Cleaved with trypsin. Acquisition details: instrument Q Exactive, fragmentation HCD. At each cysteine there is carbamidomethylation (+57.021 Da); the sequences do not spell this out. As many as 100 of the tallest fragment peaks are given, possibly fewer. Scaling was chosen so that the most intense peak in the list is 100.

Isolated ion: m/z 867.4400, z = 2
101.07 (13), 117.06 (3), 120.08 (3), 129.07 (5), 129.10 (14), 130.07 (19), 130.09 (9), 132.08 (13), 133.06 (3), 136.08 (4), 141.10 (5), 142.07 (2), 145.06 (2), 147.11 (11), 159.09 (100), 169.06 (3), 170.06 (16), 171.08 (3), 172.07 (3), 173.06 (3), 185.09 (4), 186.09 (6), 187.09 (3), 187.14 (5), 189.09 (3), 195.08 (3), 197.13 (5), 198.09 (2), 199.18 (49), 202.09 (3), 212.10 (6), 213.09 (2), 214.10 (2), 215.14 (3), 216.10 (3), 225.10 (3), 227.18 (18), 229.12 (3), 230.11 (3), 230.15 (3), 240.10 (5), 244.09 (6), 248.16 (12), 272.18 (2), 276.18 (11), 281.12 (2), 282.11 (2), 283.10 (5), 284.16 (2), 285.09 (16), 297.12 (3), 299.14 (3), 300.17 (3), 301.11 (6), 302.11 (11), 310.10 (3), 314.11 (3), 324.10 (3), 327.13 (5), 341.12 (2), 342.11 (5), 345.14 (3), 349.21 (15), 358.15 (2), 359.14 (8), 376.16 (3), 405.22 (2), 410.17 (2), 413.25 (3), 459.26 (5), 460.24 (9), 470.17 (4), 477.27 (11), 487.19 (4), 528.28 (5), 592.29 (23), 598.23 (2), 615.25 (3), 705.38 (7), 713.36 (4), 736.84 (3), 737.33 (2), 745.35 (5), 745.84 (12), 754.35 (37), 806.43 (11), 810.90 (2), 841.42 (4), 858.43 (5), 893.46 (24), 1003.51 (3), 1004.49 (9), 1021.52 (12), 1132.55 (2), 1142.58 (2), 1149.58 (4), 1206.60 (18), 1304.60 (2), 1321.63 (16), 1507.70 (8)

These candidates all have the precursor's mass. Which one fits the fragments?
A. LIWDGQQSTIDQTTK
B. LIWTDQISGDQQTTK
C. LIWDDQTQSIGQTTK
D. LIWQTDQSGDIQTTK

LIWDGQQSTIDQTTK, labeled A.

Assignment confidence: 0.99
Assignments:
y1 +K	147.11
y2 +T	248.16
y3 +T	349.21
y4 +Q	477.27
y5 +D	592.29
y6 +I	705.38
y7 +T	806.43
y8 +S	893.46
y9 +Q	1021.52
y10 +Q	1149.58
y11 +G	1206.60
y12 +D	1321.63
y13 +W	1507.70
y13++	754.35
y14++ +I	810.90
b2 +LI	227.18
b3 +W	413.25
b4 +D	528.28
b6 +GQ	713.36
b7 +Q	841.42
b10 +STI	1142.58
y1-H2O	129.10
y1-NH3	130.09
y2-H2O	230.15
y4-H2O	459.26
y4-NH3	460.24
y9-H2O	1003.51
y9-NH3	1004.49
y10-NH3	1132.55
y12-NH3	1304.60
y13-H2O++	745.35
y13-NH3++	745.84
a2	199.18
precursor-H2O++	858.43
int(DG-CO)	145.06
int(ST-H2O)	171.08
int(DG)	173.06
int(GQ)	186.09
int(TI-CO)	187.14
int(ST)	189.09
int(TI-H2O)	197.13
int(QS-H2O)	198.09
int(QT-H2O)	212.10
int(TI)	215.14
int(QS)	216.10
int(ID)	229.12
int(QT)	230.11
int(DQ)	244.09
int(IW-CO)	272.18
int(IW)	300.17
int(DGQ)	301.11
int(WD)	302.11
int(DQT-H2O)	327.13
int(DQT)	345.14
int(WDG)	359.14
int(WDGQ)	487.19
Q immonium	101.07
W immonium	159.09